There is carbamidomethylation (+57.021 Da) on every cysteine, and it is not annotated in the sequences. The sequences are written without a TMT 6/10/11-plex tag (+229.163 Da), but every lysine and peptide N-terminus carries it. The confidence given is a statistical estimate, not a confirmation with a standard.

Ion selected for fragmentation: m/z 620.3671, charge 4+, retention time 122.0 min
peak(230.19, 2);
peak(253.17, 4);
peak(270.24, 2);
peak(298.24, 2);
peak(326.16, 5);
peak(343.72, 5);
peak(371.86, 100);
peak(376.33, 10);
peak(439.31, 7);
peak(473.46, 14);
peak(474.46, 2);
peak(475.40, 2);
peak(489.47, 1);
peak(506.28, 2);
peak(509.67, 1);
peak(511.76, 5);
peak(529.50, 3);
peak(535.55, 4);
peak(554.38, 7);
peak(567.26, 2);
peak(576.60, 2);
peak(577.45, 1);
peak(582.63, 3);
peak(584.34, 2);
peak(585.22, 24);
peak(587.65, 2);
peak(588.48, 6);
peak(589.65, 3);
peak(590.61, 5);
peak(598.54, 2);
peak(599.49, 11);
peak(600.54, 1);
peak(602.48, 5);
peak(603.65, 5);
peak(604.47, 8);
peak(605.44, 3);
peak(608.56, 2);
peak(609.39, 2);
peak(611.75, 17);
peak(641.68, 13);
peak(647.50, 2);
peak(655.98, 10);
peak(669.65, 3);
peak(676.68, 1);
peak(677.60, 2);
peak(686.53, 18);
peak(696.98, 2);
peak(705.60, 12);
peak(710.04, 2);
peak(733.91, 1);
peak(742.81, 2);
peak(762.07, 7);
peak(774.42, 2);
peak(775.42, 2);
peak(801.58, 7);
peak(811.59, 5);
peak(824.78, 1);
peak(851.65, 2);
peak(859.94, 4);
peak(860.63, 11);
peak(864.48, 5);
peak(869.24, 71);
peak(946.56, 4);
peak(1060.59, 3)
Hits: {"SLVSGGTDNHLVLVDLRPK": "high"}
Molecular formula: C104[13C]8H190N28[15N]2O32
Mass error: +0.9 ppm
Explained intensity: 62%
Cleavages seen: 11 of 18
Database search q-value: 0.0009
Protein match: Serine hydroxymethyltransferase, mitochondrial (SHMT2, P34897)
Residues: 371-389
Organism: Homo sapiens
Precursor neutral mass: 2477.439 Da
Peak annotations:
| m/z | ion |
|---|---|
| 371.86 | y4^2+ |
| 376.33 | y1 |
| 473.46 | y2 |
| 474.46 | y2 iso1 |
| 529.50 | b3 |
| 535.55 | y7^2+ |
| 585.22 | y8^2+ |
| 599.49 | b10^2+ |
| 641.68 | y9^2+ |
| 655.98 | b11^2+ |
| 705.60 | b12^2+ |
| 710.04 | y10^2+ |
| 762.07 | b13^2+ |
| 811.59 | b14^2+ |
| 869.24 | b15^2+ |
| 946.56 | b8 |
| 1060.59 | b9 |

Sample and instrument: The sample was obtained from Homo sapiens. Sample conditions: run type: fraction series; strain: Jurkat; material: cells; health: T-cell acute lymphoblastic leukemia cell line; time: 4 hours; tmt channels: vehicle (DMSO) x3, ALV1 1 µM, ALV2 1 µM; fraction: 22. Peptides were generated by digestion with trypsin. The instrument was Orbitrap Fusion Lumos, and the fragmentation method was CID. Fragment tolerance: 0.5 m/z.